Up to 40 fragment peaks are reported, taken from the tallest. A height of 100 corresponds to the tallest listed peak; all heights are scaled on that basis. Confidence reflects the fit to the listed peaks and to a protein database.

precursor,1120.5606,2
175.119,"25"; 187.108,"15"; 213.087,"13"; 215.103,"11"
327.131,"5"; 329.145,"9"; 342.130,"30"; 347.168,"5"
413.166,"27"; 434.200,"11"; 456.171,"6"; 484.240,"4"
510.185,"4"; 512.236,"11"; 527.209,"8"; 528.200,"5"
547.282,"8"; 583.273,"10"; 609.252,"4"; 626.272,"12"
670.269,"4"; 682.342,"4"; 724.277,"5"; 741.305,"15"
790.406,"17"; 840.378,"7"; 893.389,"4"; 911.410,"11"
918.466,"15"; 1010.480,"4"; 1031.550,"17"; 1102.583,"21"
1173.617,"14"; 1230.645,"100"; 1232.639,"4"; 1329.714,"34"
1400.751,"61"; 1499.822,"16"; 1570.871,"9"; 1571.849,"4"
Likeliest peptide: DVNPDEAVAVGAAIQGSVLSGDR - very high
PTMs: none; Share of listed intensity explained: 90%; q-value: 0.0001; Taxon: Cupriavidus necator; Precursor neutral mass: 2239.107 Da; Residues the ladder does not order: D1-V2, P4-E6, G16-V18, G21-D22
Peak annotations:
* 1230.645 = y13
* 1400.751 = y15
* 1329.714 = y14
* 342.130 = PDE internal
* 413.166 = PDEA internal
* 175.119 = y1
* 1102.583 = y11
* 1031.550 = y10
* 790.406 = y8
* 1499.822 = y16
* 918.466 = y9
* 741.305 = b7
* 187.108 = a2
* 1173.617 = y12
* 213.087 = PD internal
* 215.103 = b2
* 434.200 = y4
* 911.410 = b9
* 512.236 = PDEAV internal
* 583.273 = PDEAVA internal
* 329.145 = b3
* 547.282 = y5
* 840.378 = b8
* 456.171 = NPDE internal
* 347.168 = y3
* 724.277 = b7-NH3
* 327.131 = NPD internal
* 1010.480 = b10
* 670.269 = b6

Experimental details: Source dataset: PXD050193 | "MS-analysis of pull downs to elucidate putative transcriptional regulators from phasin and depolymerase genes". The biological material was derived from Cupriavidus necator H16. Recorded for this sample: strain: Re2058/pCB113 (derived from H16); material: promoter pull-down eluate from crude protein extract; medium: mineral salts medium with canola oil and urea; treatment: promoter DNA pull-down. Proteins were digested with trypsin. Mass spectrometer: Q Exactive HF. Peaks come from MaxQuant's processed lists, in which most multiply charged fragments are given as 1+.